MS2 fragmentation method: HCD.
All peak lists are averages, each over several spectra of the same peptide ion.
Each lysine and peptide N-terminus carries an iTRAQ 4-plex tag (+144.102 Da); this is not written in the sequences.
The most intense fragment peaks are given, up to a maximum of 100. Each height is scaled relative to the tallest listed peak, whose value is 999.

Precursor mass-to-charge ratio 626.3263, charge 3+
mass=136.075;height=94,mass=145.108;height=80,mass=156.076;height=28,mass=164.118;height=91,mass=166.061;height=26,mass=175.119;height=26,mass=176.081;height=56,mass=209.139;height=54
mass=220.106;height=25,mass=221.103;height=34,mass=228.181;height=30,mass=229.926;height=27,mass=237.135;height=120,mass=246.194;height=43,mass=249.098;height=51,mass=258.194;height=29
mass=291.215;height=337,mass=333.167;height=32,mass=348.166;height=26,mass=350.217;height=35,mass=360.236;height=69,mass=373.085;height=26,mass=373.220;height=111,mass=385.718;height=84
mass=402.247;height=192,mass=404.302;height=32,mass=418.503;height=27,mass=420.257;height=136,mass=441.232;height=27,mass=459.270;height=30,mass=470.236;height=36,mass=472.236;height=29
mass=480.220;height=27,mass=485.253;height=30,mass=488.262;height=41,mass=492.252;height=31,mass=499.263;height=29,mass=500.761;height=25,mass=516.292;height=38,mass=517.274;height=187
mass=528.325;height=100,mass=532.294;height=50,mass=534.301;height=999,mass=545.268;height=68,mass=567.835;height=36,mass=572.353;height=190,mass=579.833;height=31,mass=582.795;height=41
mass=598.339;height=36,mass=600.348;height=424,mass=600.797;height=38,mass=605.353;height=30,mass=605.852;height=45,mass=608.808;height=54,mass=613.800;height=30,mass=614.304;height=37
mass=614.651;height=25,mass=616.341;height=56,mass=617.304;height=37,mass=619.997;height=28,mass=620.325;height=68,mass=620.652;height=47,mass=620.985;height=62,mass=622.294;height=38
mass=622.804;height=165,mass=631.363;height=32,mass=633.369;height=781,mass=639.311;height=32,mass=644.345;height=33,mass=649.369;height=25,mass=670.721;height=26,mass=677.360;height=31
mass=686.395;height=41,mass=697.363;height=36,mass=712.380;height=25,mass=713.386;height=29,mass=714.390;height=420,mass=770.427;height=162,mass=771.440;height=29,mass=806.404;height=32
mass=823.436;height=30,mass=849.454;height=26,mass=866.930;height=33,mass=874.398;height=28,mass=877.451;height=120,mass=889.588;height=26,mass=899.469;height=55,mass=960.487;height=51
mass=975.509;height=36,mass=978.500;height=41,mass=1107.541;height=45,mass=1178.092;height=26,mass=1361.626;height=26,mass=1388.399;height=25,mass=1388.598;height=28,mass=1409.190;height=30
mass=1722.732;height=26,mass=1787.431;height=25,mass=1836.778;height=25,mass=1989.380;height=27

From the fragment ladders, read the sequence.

Precursor: m/z 626.3263; charge: 3+; neutral mass: 1875.957 Da.

From a start of water plus a proton (19.018), the y ions read from the C-terminal end:
y1 291.215: +272.197 = K(+144.10)
y2 420.257: +129.042 = E
y3 534.301: +114.044 = N
y4 633.369: +99.068 = V
y5 770.427: +137.058 = H
y6 899.469: +129.042 = E
MH+ - last y ion: 977.50 = a gap of unknown composition

b series, reading in from the N-terminus, initial value a proton (1.007):
b1 258.194: +257.187 = L/I with the terminal +144.10
b2 373.220: +115.026 = D
b4 600.348: +227.128 = possibly A + R, or L/I + N, or Q + V
b5 714.390: +114.042 = N
b6 877.451: +163.061 = Y
b7 978.500: +101.049 = T
b8 1107.541: +129.041 = E

What the steps support is LD<gap 227.128>NYTEHVNEK; they leave the rest open. L = Leu or Ile.

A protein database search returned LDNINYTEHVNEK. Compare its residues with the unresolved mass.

227.128 = NI (calculated 227.127)
Peptide mass: 1875.957 Da (calculated).

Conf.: 99%
Matched peaks:
136.08,immonium Y
145.11,whole tag
209.14,internal-HV-CO
237.14,internal-HV
258.19,b1
291.22,y1
373.22,b2
385.72,y5^2+
402.25,y2-H2O
420.26,y2
441.23,y6-H2O^2+
459.27,a3
470.24,b3-NH3
480.22,internal-EHVN
492.25,y7-NH3^2+
500.76,y7^2+
516.29,y3-H2O
517.27,y3-NH3
534.30,y3
572.35,a4
600.35,b4
613.80,b9-H2O^2+
614.30,b9-H2O^2+ M+1
616.34,y4-NH3
620.33,prec-H2O^3+
620.65,prec-NH3^3+
620.99,prec-NH3^3+ M+1
622.80,b9^2+
633.37,y4
639.31,y9^2+
686.40,a5
697.36,b5-NH3
714.39,b5
770.43,y5
771.44,y5 M+1
849.45,a6
877.45,b6
899.47,y6
960.49,b7-H2O
978.50,b7
1107.54,b8